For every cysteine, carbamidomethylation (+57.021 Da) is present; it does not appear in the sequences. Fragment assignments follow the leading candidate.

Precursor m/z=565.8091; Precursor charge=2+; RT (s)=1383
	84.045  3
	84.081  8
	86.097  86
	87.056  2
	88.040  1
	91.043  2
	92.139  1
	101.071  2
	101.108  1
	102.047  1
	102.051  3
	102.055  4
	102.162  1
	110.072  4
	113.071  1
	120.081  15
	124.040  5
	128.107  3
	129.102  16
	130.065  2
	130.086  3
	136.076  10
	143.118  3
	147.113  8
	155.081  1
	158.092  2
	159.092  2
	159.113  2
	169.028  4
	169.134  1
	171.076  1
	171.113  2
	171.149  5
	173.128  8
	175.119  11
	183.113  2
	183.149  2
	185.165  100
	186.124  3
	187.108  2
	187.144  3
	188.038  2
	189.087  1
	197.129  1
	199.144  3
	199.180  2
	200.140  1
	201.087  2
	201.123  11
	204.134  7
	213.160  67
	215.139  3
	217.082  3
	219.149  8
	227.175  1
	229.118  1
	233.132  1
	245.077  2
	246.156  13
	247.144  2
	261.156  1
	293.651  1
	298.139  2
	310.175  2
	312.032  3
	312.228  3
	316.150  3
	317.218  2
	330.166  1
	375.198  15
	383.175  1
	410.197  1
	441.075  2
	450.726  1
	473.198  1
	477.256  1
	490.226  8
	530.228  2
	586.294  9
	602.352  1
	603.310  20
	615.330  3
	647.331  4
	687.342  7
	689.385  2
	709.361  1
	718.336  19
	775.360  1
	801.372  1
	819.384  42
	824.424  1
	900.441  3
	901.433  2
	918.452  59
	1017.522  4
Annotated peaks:
- 175.119: y1
- 246.156: y2
- 375.198: y3
- 490.226: y4
- 603.310: y5
- 718.336: y6
- 819.384: y7
- 410.197: y7^2
- 918.452: y8
- 1017.522: y9
- 213.160: b2
- 312.228: b3
- 158.092: y1-17
- 473.198: y4-17
- 801.372: y7-18
- 900.441: y8-18
- 901.433: y8-17
- 450.726: y8-18^2
- 185.165: a2
- 171.149: VV-28 internal
- 173.128: VT-28 internal
- 183.113: VT-18 internal
- 189.087: TD-28 internal
- 199.144: VV internal
- 201.087: EA internal
- 201.123: VT internal
- 217.082: TD internal
- 229.118: DI internal
- 245.077: DE internal
- 298.139: VTD-18 internal
- 316.150: VTD internal
- 330.166: TDI internal
- 84.045: immonium E-18
- 86.097: immonium L/I
- 88.040: immonium D
- 102.055: immonium E
First choice: LVVTDIDEAR 99%
Modified residues: none
Chemical formula: C48H83N13O18
Bonds covered: 9 of 9
Protein: Alcohol dehydrogenase, zinc-binding domain protein (Cst_c08620, L7VN12)
Residues: 207-216
Taxon: Thermoclostridium stercorarium

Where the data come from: Sample conditions: organism: SEM1b microbial consortium (Ruminiclostridium thermocellum, Coprothermobacter proteolyticus, Methanothermobacter thermautotrophicus and others); material: cells from culture; medium: spruce cellulose medium; time: 38 h. Proteins were proteolysed with trypsin. The instrument in this experiment was Q Exactive; ions were fragmented by HCD.